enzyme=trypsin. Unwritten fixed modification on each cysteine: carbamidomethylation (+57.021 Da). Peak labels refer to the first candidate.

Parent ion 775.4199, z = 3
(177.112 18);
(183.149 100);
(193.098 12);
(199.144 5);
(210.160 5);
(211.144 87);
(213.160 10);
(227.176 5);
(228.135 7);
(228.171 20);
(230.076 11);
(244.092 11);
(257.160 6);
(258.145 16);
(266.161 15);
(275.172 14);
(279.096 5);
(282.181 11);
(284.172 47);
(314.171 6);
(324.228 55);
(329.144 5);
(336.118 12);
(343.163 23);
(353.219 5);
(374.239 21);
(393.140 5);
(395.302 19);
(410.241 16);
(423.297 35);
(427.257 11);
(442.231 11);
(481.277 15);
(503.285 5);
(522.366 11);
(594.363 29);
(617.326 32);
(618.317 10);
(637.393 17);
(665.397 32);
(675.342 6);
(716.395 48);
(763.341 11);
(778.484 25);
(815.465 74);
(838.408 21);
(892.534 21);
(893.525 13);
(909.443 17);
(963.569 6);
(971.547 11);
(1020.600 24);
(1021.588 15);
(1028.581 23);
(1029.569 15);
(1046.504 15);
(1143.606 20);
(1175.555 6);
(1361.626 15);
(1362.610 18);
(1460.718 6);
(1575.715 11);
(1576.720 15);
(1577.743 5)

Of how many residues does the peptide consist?
The peptide has 19 residues.

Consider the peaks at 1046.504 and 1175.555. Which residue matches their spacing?
The residue matching the gap of 129.051 is glutamate (E), residue mass 129.043.

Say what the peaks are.
284.172: y2, 675.342: y5, 838.408: y6, 909.443: y7, 1046.504: y8, 1175.555: y9, 1361.626: y10, 1575.715: y12, 228.171: b2, 266.161: y2-H2O, 210.160: b2-H2O, 211.144: b2-NH3, 314.171: int(VVD), 324.228: int(PLL), 423.297: int(VPLL), 427.257: int(LVVD), 522.366: int(PLLVV), 637.393: int(PLLVVD), 1576.720: y12 13C

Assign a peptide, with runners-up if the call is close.
KVPLLVVDVWEHAYYIDHK
Conf.: high, 99%
Another precursor seems to contribute: APLAQIAINAGYDGGVVVNEVQK, charge 3, m/z 776.09; its peaks: 275.172: y2, 282.181: b3, 353.219: b4, 374.239: y3, 481.277: b5, 503.285: y4, 594.363: b6, 617.326: y5, 665.397: b7, 716.395: y6, 778.484: b8, 815.465: y7, 971.547: y9, 1143.606: y11